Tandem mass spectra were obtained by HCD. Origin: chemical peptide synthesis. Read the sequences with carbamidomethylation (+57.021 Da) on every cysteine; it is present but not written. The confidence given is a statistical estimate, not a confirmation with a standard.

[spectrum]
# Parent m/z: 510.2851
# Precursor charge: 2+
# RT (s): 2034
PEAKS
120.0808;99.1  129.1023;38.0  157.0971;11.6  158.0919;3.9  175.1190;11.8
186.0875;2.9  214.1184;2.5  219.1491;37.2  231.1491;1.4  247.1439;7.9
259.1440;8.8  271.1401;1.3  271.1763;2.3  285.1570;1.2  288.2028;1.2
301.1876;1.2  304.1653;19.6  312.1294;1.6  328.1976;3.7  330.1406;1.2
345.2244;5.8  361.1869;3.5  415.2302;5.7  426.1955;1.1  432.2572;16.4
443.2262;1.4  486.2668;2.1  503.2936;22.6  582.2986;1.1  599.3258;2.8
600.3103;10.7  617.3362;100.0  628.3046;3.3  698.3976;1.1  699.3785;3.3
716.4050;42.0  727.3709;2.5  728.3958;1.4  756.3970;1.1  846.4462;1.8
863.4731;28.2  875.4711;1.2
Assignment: GVFVNASGLR (near certain, 99%)
Chemical formula: C45H74N14O13
Monoisotopic mass: 1018.5560 Da
Error: -0.3 ppm
Explained intensity: 95%
Precursor neutral mass: 1018.556 Da
Order not fixed by the main ion series: G1-V2
Identified fragments: 175.1190: y1 | 288.2028: y2 | 345.2244: y3 | 432.2572: y4 | 503.2936: y5 | 617.3362: y6 | 716.4050: y7 | 863.4731: y8 | 157.0971: b2 | 304.1653: b3 | 158.0919: y1-17 | 271.1763: y2-17 | 328.1976: y3-17 | 415.2302: y4-17 | 486.2668: y5-17 | 599.3258: y6-18 | 600.3103: y6-17 | 698.3976: y7-18 | 699.3785: y7-17 | 846.4462: y8-17 | 129.1023: a2 | 186.0875: NA internal | 214.1184: VN internal | 219.1491: VF-28 internal | 247.1439: VF internal | 285.1570: VNA internal | 330.1406: NASG internal | 361.1869: FVN internal | 120.0808: imm. F